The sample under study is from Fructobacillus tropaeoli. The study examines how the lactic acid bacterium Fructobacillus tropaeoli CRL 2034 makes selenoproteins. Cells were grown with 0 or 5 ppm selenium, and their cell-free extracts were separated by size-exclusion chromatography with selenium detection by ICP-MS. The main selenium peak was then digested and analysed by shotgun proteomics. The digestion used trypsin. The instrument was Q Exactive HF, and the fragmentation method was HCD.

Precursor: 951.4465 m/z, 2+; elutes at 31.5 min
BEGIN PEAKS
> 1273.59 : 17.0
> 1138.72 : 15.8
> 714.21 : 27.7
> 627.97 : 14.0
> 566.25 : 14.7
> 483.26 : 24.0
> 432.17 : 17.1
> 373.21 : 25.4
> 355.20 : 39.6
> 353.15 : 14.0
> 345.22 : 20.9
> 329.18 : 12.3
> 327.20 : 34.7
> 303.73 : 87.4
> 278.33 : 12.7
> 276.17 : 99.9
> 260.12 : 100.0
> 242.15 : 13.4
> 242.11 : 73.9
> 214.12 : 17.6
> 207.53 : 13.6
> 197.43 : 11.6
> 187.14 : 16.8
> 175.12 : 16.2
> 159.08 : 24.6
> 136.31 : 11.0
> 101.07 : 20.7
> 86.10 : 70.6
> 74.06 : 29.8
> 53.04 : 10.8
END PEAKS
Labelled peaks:
175.12  y1 +R
276.17  y2 +T
159.08  b2 +TG
260.12  b3 +T
373.21  b4 +L
242.11  b3-H2O
355.20  b4-H2O
483.26  b5-H2O
74.06  a1
345.22  a4
242.15  LQ internal
86.10  imm. L/I
101.07  imm. Q
Likeliest peptide: TGTLQSGSYVQNTSSDTR (probable, 90%)
Molecular formula: C76H124N24O33
Mass error: +1.1 ppm
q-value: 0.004
Source protein: Elongation factor G (fusA, A0A3F3HA15)
Location: 341-358
Neutral mass: 1900.878 Da